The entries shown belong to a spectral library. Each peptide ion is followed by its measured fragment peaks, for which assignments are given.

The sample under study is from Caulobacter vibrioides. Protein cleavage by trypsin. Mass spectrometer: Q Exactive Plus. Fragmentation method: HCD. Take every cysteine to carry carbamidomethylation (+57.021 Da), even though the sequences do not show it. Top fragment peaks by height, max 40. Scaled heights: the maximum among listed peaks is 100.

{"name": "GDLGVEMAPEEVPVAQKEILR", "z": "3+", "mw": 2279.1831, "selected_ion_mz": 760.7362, "ions": {"1053.642": [100, "y9"],"754.427": [44, "y13++"],"356.145": [37, "internal PEE"],"227.103": [24, "internal PE"],"455.214": [23, "internal PEEV"],"343.161": [19, "b4"],"527.325": [18, "y9++"],"1507.845": [17, "y13"],"789.948": [14, "y14++"],"286.140": [13, "b3"],"1508.828": 11,"919.988": [10, "y16++"],"442.229": [10, "b5"],"1152.694": [10, "y10"],"414.237": [9, "a5"],"526.252": 9,"857.518": [9, "y7"],"199.108": [8, "internal PE-CO"],"427.219": 7,"576.858": [6, "y10++"],"329.147": 6,"345.185": 6,"325.151": [6, "b4-H2O"],"298.139": [5, "internal APE"],"498.255": 5,"229.118": [5, "internal DL"],"998.530": 5,"855.969": 5,"175.118": [5, "y1"],"340.188": 5,"1281.747": [5, "y11"],"315.167": [5, "a4"],"261.092": [4, "internal EM"],"658.423": [3, "y5"],"1410.808": [3, "y12"],"956.595": [3, "y8"],"157.097": [3, "internal GV"],"201.124": [3, "internal DL-CO"],"855.459": [3, "y15++"],"228.070": 3}}
Assignment confidence: 99%

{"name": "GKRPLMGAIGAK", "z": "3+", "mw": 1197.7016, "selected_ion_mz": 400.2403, "ions": {"86.097": [100, "immonium L/I"],"129.102": [79, "y1-H2O"],"304.204": 71,"84.081": [71, "immonium K-NH3"],"275.172": [49, "y3"],"262.687": 48,"516.315": [45, "y6"],"147.113": [40, "y1"],"104.053": [32, "immonium M"],"136.075": 31,"552.360": [24, "b5"],"388.255": [23, "y4"],"130.086": [19, "y1-NH3"],"524.360": 19,"110.071": 17,"157.134": 9,"507.297": [8, "y10++"],"811.460": [8, "b8"],"228.368": 8,"175.119": 7,"218.150": [7, "y2"],"367.247": [7, "internal RPL"],"257.123": 7,"112.087": [6, "immonium R-NH3"],"328.209": 6,"456.400": 6,"242.148": [6, "internal GAI"],"102.056": 6,"559.001": 6,"318.203": 6,"101.072": 6,"276.685": [6, "b5++"]}}
Assignment confidence: 99%

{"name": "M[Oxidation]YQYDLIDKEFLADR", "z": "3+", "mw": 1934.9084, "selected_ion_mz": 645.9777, "ions": {"521.083": 100,"283.111": [94, "a2"],"750.379": [87, "y6"],"993.490": [72, "y8"],"621.334": [72, "y5"],"604.013": 71,"175.119": [67, "y1"],"371.204": 42,"804.904": [42, "y13-NH3++"],"361.183": [41, "y3"],"544.052": 40,"561.043": 39,"474.264": [36, "y4"],"219.113": 34,"228.235": 34,"994.509": 32,"136.075": [27, "immonium Y"],"292.127": [26, "internal YQ"],"577.040": 25,"895.442": 25,"749.387": [25, "y12++"],"1106.576": [23, "y9"],"505.394": 22}}
Assignment confidence: 99%

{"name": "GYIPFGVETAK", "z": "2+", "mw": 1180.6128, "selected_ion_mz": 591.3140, "ions": {"86.097": [100, "immonium L/I"],"848.450": [52, "y8"],"221.092": [35, "b2"],"193.097": [31, "a2"],"424.729": [29, "y8++"],"604.329": [21, "y6"],"751.401": [18, "y7"],"217.133": [17, "internal PF-CO"],"245.128": [8, "internal PF"],"129.102": [6, "y1-H2O"],"136.075": [6, "immonium Y"],"147.112": [6, "y1"],"319.198": [5, "y3"],"448.238": [5, "y4"],"641.372": 5,"120.081": [5, "immonium F"],"169.097": 5,"302.149": [5, "internal PFG"],"401.217": [5, "internal PFGV"],"373.223": 4,"830.436": [3, "y8-H2O"],"684.331": 2,"110.072": 2,"702.337": 2,"530.262": [2, "internal PFGVE"],"130.086": [2, "y1-NH3"],"261.158": 2,"961.526": [2, "y9"],"430.232": [2, "y4-H2O"],"613.294": 2,"576.773": 2,"175.119": 2,"233.164": 2,"334.176": [2, "b3"],"1096.988": 2,"773.389": 2,"84.082": [2, "immonium K-NH3"],"674.338": 2,"104.054": 1,"101.071": 1}}
Assignment confidence: 99%